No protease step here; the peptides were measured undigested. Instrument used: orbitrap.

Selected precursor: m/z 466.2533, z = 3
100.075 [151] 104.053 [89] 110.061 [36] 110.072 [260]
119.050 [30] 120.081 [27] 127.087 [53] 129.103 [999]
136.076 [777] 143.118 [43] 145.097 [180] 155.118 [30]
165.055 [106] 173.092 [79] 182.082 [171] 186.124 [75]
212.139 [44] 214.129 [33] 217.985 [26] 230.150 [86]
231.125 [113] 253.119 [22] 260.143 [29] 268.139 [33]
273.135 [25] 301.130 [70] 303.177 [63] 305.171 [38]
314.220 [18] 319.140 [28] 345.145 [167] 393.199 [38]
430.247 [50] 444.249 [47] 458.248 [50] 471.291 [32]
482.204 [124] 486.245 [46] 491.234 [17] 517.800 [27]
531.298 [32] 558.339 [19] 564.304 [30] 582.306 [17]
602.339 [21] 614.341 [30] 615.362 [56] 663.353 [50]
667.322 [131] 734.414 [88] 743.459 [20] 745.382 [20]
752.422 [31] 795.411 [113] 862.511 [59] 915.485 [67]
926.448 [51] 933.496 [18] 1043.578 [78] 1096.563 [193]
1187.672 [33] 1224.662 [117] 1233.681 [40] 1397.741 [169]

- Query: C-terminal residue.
  Tyrosine, i.e. Y.

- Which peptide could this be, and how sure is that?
  * ATKGLMKGKHYY [confident]

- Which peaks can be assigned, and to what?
    104.053 imm. M
  110.072 imm. H
  136.076 imm. Y
  145.097 a2
  173.092 b2
  182.082 y1
  186.124 int. KG
  212.139 int. TK-H2O
  230.150 int. TK
  260.143 int. MK
  273.135 int. HY-CO
  301.130 int. HY
  314.220 int. KGK
  345.145 y2
  430.247 int. KGLM
  471.291 b5
  482.204 y3
  486.245 int. GKHY
  517.800 b10-H2O^2+
  602.339 b6
  663.353 y11^2+
  667.322 y5
  795.411 y6
  926.448 y7
  1096.563 y9
  1224.662 y10